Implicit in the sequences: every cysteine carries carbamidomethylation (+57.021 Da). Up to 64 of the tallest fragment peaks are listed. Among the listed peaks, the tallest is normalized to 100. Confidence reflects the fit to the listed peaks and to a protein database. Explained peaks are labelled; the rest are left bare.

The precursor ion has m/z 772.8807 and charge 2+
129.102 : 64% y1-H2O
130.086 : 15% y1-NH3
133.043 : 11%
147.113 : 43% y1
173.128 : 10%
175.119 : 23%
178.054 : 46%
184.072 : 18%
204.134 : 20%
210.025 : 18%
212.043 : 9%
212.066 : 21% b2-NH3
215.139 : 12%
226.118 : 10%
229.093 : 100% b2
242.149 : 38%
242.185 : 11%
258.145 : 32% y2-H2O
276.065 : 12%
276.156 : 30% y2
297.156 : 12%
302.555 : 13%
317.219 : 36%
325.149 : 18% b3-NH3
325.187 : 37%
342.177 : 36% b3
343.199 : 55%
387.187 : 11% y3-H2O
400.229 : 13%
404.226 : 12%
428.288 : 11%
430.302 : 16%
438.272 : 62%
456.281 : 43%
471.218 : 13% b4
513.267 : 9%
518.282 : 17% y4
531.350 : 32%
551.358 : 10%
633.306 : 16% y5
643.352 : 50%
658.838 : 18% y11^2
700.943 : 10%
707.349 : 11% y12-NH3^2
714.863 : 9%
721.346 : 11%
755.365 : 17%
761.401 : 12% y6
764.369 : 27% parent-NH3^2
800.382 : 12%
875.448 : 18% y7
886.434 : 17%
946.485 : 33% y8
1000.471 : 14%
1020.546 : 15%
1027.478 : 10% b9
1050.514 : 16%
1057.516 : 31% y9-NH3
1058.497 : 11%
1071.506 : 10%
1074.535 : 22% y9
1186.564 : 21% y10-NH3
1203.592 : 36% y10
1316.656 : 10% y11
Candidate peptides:
1. NNLEQANKDLEEK (confident)
Chemical formula: C63H105N19O26
Error: -0.6 ppm
Bonds covered: 10 of 12
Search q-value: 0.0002
Protein: Tropomyosin (GEV33_007527, A0A482D3R9)
Residues: 62-74
Neutral mass: 1543.747 Da

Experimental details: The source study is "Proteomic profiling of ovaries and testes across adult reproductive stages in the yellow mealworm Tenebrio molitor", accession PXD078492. The sample derives from Tenebrio molitor. Experimental condition: material: ovary; time: 1 days post-eclosion. Protease used: trypsin. Acquisition details: instrument Q Exactive HF, fragmentation HCD.